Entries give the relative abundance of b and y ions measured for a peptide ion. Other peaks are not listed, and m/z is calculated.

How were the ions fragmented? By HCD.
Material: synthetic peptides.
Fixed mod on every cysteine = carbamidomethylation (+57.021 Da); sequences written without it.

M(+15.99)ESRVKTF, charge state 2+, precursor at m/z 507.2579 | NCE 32
166.086 : 54% <y_1>; 267.134 : 77% <y_2>; 277.085 : 9% <b_2>; 369.219 : 8% <y_6++>; 374.195 : 17% <b_6++>
395.229 : 7% <y_3>; 424.718 : 78% <b_7++>; 520.218 : 11% <b_4>; 619.287 : 16% <b_5>; 650.398 : 6% <y_5>
737.430 : 52% <y_6>; 747.382 : 100% <b_6>; 848.429 : 12% <b_7>; 866.473 : 30% <y_7>

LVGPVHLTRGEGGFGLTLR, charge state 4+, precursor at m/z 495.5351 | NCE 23
175.119 : 1% <y_1>; 195.129 : 1% <y_3++>; 213.160 : 6% <b_2>; 251.671 : 1% <y_4++>; 270.181 : 1% <b_3>
280.182 : 1% <y_5++>; 288.203 : 1% <y_2>; 302.184 : 1% <b_6++>; 353.716 : 1% <y_6++>; 389.251 : 3% <y_3>
425.239 : 1% <b_13+++>; 474.261 : 1% <b_14+++>; 493.269 : 1% <b_15+++>; 502.335 : 1% <y_4>; 505.279 : 2% <y_14+++>
538.302 : 1% <y_15+++>; 559.356 : 2% <y_5>; 570.653 : 2% <y_16+++>; 580.333 : 1% <b_11++>; 581.820 : 1% <y_11++>
589.660 : 100% <y_17+++>; 622.683 : 28% <y_18+++>; 632.344 : 2% <y_12++>; 637.354 : 2% <b_13++>; 688.886 : 3% <y_13++>
710.888 : 1% <b_14++>; 739.399 : 4% <b_15++>; 757.415 : 2% <y_14++>; 795.941 : 1% <b_16++>; 806.950 : 1% <y_15++>
820.468 : 1% <y_8>; 855.476 : 1% <y_16++>

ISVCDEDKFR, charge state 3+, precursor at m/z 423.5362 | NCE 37
175.119 : 53% <y_1>; 201.123 : 12% <b_2>; 225.645 : 3% <y_3++>; 283.158 : 4% <y_4++>; 322.187 : 40% <y_2>
347.680 : 3% <y_5++>; 405.193 : 10% <y_6++>; 450.282 : 100% <y_3>; 485.208 : 53% <y_7++>; 534.743 : 5% <y_8++>
565.309 : 40% <y_4>; 578.259 : 2% <y_9++>; 694.352 : 59% <y_5>; 809.379 : 63% <y_6>; 969.409 : 87% <y_7>
1068.478 : 1% <y_8>

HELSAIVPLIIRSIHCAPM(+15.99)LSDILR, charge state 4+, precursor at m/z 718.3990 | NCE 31
175.119 : 12% <y_1>; 267.109 : 50% <b_2>; 380.193 : 16% <b_3>; 401.287 : 10% <y_3>; 480.763 : 100% <y_8++>
538.262 : 18% <b_5>; 603.346 : 16% <y_5>; 614.014 : 26% <b_16+++>; 637.693 : 38% <b_17+++>; 651.346 : 54% <b_6>
707.727 : 54% <y_18+++>; 716.430 : 15% <y_6>; 750.414 : 34% <b_7>; 840.501 : 26% <b_15++>; 863.466 : 25% <y_7>
868.829 : 13% <y_23+++>; 899.492 : 17% <b_24+++>; 920.517 : 32% <b_16++>; 956.035 : 39% <b_17++>; 960.518 : 65% <y_8>
1012.561 : 13% <y_17++>; 1061.087 : 71% <y_18++>